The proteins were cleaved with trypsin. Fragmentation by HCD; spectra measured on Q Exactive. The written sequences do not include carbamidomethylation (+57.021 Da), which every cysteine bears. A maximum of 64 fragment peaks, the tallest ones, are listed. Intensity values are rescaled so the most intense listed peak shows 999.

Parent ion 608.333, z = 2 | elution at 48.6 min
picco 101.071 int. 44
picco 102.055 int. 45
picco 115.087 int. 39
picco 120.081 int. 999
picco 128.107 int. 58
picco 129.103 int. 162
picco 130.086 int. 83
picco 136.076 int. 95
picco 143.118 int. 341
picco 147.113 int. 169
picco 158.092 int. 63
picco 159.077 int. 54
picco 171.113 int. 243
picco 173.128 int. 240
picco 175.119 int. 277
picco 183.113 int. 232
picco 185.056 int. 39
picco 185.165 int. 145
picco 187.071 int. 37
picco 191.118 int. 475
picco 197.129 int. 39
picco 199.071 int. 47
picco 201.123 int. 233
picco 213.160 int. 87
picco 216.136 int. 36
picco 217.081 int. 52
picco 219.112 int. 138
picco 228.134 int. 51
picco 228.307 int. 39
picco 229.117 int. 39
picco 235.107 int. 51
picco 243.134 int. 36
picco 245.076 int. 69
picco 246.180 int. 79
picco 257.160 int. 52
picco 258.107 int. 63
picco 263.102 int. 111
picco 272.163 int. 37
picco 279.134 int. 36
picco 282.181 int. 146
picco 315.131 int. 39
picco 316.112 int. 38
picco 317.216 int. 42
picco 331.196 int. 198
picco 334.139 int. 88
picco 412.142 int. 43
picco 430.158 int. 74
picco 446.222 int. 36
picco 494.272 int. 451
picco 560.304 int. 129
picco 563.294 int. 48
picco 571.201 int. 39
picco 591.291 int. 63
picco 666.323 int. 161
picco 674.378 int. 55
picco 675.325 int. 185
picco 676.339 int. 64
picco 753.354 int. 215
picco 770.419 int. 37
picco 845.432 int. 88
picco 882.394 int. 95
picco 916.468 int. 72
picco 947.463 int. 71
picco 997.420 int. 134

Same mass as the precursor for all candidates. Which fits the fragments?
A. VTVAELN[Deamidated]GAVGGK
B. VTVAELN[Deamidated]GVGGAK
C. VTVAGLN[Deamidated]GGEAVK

VTVAGLN[Deamidated]GGEAVK, listed as C.

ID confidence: near certain, 99%
Annotated peaks:
- imm. E, 102.055
- y1-H2O, 129.103
- y1-NH3, 130.086
- y1, 147.113
- a2, 173.128
- b2-H2O, 183.113
- b2, 201.123
- int. VAG, 228.134
- y2, 246.180
- int. GEA, 258.107
- b3-H2O, 282.181
- int. GGEA, 315.131
- y3, 317.216
- y6, 560.304
- y7, 675.325
- b9, 770.419
- y9, 845.432
- y10, 916.468